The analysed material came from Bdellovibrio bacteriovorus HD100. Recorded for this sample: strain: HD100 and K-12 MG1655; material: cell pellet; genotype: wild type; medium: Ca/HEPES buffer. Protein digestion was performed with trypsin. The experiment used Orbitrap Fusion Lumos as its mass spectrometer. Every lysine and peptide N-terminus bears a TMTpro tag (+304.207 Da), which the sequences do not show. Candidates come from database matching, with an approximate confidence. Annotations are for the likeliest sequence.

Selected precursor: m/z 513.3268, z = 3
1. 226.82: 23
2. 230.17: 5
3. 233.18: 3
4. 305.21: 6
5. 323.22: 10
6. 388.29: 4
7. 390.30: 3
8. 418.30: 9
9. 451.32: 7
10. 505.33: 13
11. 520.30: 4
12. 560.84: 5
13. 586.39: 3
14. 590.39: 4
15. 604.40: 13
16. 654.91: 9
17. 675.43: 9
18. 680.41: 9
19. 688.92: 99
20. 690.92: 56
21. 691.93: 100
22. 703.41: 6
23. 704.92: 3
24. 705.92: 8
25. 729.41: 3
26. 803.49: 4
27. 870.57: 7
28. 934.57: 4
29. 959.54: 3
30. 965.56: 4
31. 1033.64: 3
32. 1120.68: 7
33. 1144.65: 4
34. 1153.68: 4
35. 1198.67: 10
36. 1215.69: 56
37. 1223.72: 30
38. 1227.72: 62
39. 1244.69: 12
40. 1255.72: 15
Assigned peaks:
m/z 305.21: tag ion
m/z 390.30: a(1)
m/z 418.30: b(1)
m/z 505.33: b(2)
m/z 560.84: y(7)(2+)
m/z 586.39: b(3)-18
m/z 590.39: y(2)-17
m/z 604.40: b(3)
m/z 675.43: b(4)
m/z 803.49: b(5)
m/z 934.57: y(5)
m/z 1033.64: y(6)
m/z 1120.68: y(7)
Peptide call: LSVAQQKR, fairly high
Formula: C55[13C]14H122N16[15N]4O18
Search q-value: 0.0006
Protein's organism: Bdellovibrio bacteriovorus
Neutral mass: 1536.959 Da